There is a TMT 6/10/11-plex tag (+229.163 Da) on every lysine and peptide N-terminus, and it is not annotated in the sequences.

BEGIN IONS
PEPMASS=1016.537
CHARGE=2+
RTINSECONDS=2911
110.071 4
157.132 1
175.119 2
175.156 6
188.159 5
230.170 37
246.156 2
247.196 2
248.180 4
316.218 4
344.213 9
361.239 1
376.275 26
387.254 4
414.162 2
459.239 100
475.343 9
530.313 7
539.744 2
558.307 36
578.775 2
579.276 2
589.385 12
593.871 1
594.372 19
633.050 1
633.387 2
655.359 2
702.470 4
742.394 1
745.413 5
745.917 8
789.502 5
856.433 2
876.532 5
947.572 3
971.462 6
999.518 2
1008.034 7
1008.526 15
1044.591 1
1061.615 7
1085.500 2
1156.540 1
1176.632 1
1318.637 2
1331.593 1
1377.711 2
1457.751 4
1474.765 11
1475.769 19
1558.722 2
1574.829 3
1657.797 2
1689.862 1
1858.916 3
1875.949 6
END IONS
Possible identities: {"NDVPSNDNASSLNVK": "very strong, 99%"}
Modified residues: only the fixed ones; Molecular formula: C79[13C]8H144N22[15N]2O31; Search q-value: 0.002; Taxon: Plasmodium falciparum; Order taken from the database: none
Fragment ions: {"376.275": "y(1)", "475.343": "y(2)", "589.385": "y(3)", "702.470": "y(4)", "789.502": "y(5)", "876.532": "y(6)", "947.572": "y(7)", "1061.615": "y(8)", "1176.632": "y(9)", "1377.711": "y(11)", "1474.765": "y(12)", "344.213": "b(1)", "459.239": "b(2)", "558.307": "b(3)", "655.359": "b(4)", "742.394": "b(5)", "856.433": "b(6)", "971.462": "b(7)", "1085.500": "b(8)", "1156.540": "b(9)", "1044.591": "y(8)-NH3", "1457.751": "y(12)-NH3", "316.218": "a(1)", "530.313": "a(3)", "414.162": "PSND internal", "230.170": "intact tag", "1475.769": "y(12)+i"}

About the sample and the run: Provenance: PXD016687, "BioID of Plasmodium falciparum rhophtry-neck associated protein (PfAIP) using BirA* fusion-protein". The origin of the sample is Plasmodium falciparum. Digest: trypsin.